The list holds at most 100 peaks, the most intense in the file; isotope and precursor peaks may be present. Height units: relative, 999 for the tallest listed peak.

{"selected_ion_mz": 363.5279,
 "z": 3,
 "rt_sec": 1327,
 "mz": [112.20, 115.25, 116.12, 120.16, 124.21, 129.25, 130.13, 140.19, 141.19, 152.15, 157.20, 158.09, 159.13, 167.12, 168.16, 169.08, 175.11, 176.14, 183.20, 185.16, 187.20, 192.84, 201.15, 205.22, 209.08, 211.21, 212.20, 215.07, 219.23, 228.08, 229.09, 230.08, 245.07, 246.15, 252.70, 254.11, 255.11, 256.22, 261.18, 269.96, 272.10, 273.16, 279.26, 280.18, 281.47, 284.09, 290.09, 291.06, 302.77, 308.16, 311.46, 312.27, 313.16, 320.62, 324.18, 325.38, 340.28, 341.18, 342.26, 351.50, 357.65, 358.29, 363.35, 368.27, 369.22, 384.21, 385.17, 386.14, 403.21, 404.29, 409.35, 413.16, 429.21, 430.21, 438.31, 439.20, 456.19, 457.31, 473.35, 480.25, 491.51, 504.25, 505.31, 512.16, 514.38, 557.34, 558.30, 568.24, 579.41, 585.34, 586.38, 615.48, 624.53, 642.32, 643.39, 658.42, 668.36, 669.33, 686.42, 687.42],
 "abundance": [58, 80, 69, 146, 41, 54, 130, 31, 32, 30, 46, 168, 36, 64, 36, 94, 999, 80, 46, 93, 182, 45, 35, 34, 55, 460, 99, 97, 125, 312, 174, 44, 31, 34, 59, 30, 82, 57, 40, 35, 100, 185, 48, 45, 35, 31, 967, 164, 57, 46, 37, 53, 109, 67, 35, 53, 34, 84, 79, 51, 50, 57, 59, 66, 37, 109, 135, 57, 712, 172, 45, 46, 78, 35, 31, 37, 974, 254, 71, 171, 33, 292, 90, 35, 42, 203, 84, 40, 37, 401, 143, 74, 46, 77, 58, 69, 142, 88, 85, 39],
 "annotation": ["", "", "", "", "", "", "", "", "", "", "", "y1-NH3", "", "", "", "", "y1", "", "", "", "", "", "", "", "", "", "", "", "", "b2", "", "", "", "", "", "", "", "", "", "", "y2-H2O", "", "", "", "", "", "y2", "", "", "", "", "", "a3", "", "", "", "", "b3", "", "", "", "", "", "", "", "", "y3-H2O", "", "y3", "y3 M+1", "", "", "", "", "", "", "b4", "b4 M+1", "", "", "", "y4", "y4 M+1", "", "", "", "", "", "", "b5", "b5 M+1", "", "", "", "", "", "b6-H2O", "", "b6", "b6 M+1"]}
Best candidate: ARLDETIDR
Conf.: secure
PTMs: none; Formula: C44H77N15O17; Protein: DUF3618 domain-containing protein (BK022_06145, A0A1S1PBI9); Observed mass: 1087.562 Da; Stretches of unproven order: A1-R2

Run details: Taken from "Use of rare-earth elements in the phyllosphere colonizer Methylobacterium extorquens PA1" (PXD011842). This sample is of Methylorubrum extorquens PA1 origin. Recorded for this sample: strain: PA1; material: bacterial cells; setting: in planta (Arabidopsis thaliana phyllosphere). The peptides result from digestion with trypsin. Tandem mass spectra were obtained on Orbitrap Fusion by means of HCD fragmentation. Fragment tolerance: 0.5 m/z.